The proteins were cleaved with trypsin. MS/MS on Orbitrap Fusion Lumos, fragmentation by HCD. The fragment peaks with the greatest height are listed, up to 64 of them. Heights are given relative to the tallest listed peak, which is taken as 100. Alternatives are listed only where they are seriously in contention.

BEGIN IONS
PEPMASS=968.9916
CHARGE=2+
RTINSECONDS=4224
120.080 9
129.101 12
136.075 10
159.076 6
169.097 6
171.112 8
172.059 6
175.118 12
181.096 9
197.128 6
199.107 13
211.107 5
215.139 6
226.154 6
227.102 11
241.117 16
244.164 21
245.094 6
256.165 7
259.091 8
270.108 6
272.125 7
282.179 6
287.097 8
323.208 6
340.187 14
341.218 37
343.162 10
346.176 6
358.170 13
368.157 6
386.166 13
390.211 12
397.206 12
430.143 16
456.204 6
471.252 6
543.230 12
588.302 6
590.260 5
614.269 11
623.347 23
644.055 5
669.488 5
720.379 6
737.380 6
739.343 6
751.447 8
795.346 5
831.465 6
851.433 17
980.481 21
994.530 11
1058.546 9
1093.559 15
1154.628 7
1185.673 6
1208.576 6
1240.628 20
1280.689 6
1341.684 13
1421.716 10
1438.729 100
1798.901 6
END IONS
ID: DGVGGLPTFLENSFIGSAR
P(correct): 0.99
Not ruled out: none in contention
Modified residues: none
Calculated monoisotopic mass: 1935.9690 Da
Error: -0.2 ppm
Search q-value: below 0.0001
Neutral mass: 1935.969 Da
Fragment matches: 1438.729 [y_13] | 980.481 [y_9] | 1240.628 [y_11] | 851.433 [y_8] | 1093.559 [y_10] | 1341.684 [y_12] | 358.170 [a_5] | 386.166 [b_5] | 175.118 [y_1] | 390.211 [y_4] | 1421.716 [y_13-NH3] | 120.080 [imm. F] | 272.125 [b_3] | 737.380 [y_7] | 368.157 [b_5-H2O] | 588.302 [internal-PTFLE] | 720.379 [y_7-NH3] | 346.176 [internal-PTF]